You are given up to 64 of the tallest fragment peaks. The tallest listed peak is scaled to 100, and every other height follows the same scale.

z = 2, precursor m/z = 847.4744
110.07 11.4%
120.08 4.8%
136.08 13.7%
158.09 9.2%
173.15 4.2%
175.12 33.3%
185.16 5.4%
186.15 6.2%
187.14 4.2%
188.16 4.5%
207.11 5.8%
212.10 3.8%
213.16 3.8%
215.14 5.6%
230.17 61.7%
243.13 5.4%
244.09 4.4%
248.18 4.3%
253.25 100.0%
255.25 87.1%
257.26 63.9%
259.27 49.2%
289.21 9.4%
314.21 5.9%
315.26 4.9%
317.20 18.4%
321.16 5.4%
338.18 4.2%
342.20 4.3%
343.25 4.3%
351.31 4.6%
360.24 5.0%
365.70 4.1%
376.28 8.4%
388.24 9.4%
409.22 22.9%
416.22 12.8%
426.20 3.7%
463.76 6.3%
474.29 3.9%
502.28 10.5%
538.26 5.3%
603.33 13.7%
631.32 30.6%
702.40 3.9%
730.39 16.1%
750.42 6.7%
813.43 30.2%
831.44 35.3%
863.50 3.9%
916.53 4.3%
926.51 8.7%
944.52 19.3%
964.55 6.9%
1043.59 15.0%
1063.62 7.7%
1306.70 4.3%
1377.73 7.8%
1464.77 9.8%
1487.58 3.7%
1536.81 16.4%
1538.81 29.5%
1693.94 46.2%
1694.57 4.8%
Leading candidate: (+229.16)-SANEVTIVIEAYR
Confidence in the match: very high
Mods: a TMT 6/10/11-plex tag on the N-terminus | Precursor error: +5.5 ppm | Intensity explained: 50% | Cleavages seen: 12 of 12 | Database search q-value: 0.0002 | Source protein: DUF3700 domain-containing protein (KIW84_063299, A0A9D5A732) | Position in protein: 98-110
Fragment assignments:
- 136.08: Y immonium
- 158.09: y1-NH3
- 175.12: y1
- 230.17: intact tag
- 289.21: a1
- 314.21: int. VTI
- 317.20: b1
- 321.16: y2-NH3
- 338.18: y2
- 342.20: int. VIE
- 360.24: a2
- 388.24: b2
- 409.22: y3
- 474.29: a3
- 502.28: b3
- 538.26: y4
- 603.33: a4
- 631.32: b4
- 702.40: a5
- 730.39: b5
- 750.42: y6
- 813.43: b6-H2O
- 831.44: b6
- 863.50: y7
- 916.53: a7
- 926.51: b7-H2O
- 944.52: b7
- 964.55: y8
- 1043.59: b8
- 1063.62: y9
- 1306.70: y11
- 1377.73: y12
- 1693.94: precursor

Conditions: Sample from Lathyrus oleraceus subsp. oleraceus. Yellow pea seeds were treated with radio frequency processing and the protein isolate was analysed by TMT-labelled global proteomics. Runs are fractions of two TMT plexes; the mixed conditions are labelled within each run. Conditions of this sample: material: seed protein isolate. Cleaved with trypsin. The instrument in this experiment was Q Exactive.